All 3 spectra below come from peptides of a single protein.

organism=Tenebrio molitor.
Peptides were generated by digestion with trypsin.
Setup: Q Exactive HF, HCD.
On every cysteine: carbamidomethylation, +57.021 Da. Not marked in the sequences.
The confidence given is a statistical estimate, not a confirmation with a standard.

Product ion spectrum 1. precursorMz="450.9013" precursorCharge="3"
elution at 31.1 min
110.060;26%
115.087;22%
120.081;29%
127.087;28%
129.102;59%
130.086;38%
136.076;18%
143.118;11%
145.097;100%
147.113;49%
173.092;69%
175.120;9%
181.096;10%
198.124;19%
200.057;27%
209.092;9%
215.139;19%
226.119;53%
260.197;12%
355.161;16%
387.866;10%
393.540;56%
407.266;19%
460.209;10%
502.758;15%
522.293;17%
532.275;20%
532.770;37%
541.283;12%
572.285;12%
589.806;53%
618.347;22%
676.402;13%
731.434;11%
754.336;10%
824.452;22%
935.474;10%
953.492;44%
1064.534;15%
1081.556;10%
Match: ATPQESSKDFLK
Probability correct: 0.99
Next best: -
Labelled peaks:
110.060;26% n/a
115.087;22% n/a
120.081;29% immonium F
127.087;28% n/a
129.102;59% y1-H2O+
130.086;38% y1-NH3+
136.076;18% n/a
143.118;11% n/a
145.097;100% a2+
147.113;49% y1+
173.092;69% b2+
175.120;9% n/a
181.096;10% n/a
198.124;19% internal PQ-CO
200.057;27% n/a
209.092;9% n/a
215.139;19% n/a
226.119;53% internal PQ
260.197;12% y2+
355.161;16% internal PQE
387.866;10% n/a
393.540;56% y10+++
407.266;19% y3+
460.209;10% n/a
502.758;15% n/a
522.293;17% y4+
532.275;20% y9-H2O++
532.770;37% y9-NH3++
541.283;12% y9++
572.285;12% n/a
589.806;53% y10++
618.347;22% n/a
676.402;13% n/a
731.434;11% n/a
754.336;10% n/a
824.452;22% y7+
935.474;10% n/a
953.492;44% y8+
1064.534;15% y9-NH3+
1081.556;10% y9+

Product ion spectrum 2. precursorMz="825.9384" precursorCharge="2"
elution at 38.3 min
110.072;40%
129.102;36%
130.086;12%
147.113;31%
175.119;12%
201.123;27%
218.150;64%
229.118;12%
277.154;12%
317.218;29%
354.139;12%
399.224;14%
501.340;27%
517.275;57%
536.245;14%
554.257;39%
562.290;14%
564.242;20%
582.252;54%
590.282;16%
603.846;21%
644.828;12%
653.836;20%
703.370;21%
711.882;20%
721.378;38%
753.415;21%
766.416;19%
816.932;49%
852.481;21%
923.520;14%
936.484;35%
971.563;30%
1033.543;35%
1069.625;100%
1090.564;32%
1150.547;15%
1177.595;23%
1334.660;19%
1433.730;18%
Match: EVSEHPEKVDALVAK
Probability correct: 0.99
Next best: -
Labelled peaks:
110.072;40% immonium H
129.102;36% y1-H2O+
130.086;12% y1-NH3+
147.113;31% y1+
175.119;12% n/a
201.123;27% a2+
218.150;64% y2+
229.118;12% b2+
277.154;12% n/a
317.218;29% y3+
354.139;12% internal SEH
399.224;14% internal VDAL
501.340;27% y5+
517.275;57% n/a
536.245;14% n/a
554.257;39% a5+
562.290;14% n/a
564.242;20% b5-H2O+
582.252;54% b5+
590.282;16% n/a
603.846;21% y11++
644.828;12% n/a
653.836;20% n/a
703.370;21% y13-NH3++
711.882;20% y13++
721.378;38% n/a
753.415;21% n/a
766.416;19% n/a
816.932;49% prec-H2O++
852.481;21% n/a
923.520;14% n/a
936.484;35% n/a
971.563;30% n/a
1033.543;35% n/a
1069.625;100% y10+
1090.564;32% n/a
1150.547;15% b10+
1177.595;23% n/a
1334.660;19% b12+
1433.730;18% b13+

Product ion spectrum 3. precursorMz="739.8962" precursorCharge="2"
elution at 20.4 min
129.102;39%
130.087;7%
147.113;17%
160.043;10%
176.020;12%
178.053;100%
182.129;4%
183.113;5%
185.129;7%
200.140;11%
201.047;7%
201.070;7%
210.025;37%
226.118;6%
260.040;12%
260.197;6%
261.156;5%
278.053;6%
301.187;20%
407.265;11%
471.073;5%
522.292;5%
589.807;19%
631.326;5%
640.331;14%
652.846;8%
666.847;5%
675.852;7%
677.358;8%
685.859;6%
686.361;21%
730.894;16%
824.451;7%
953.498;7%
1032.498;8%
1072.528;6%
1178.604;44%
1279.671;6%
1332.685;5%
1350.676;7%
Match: KATPQESSKDFLK
Probability correct: 0.99
Next best: -
Labelled peaks:
129.102;39% y1-H2O+
130.087;7% y1-NH3+
147.113;17% y1+
160.043;10% n/a
176.020;12% n/a
178.053;100% n/a
182.129;4% b2-H2O+
183.113;5% b2-NH3+
185.129;7% n/a
200.140;11% b2+
201.047;7% n/a
201.070;7% n/a
210.025;37% n/a
226.118;6% internal PQ
260.040;12% n/a
260.197;6% y2+
261.156;5% n/a
278.053;6% n/a
301.187;20% b3+
407.265;11% y3+
471.073;5% n/a
522.292;5% y4+
589.807;19% y10++
631.326;5% y11-H2O++
640.331;14% y11++
652.846;8% n/a
666.847;5% b12++
675.852;7% y12++
677.358;8% n/a
685.859;6% n/a
686.361;21% n/a
730.894;16% prec-H2O++
824.451;7% y7+
953.498;7% y8+
1032.498;8% n/a
1072.528;6% b10+
1178.604;44% y10+
1279.671;6% y11+
1332.685;5% b12+
1350.676;7% y12+

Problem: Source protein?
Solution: 12 kDa hemolymph protein c (Q7YWD6).

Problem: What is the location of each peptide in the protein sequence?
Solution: EVSEHPEKVDALVAK (88-102), KATPQESSKDFLK (107-119), ATPQESSKDFLK (108-119).

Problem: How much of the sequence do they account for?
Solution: 28 of 126 amino acid residues (22%).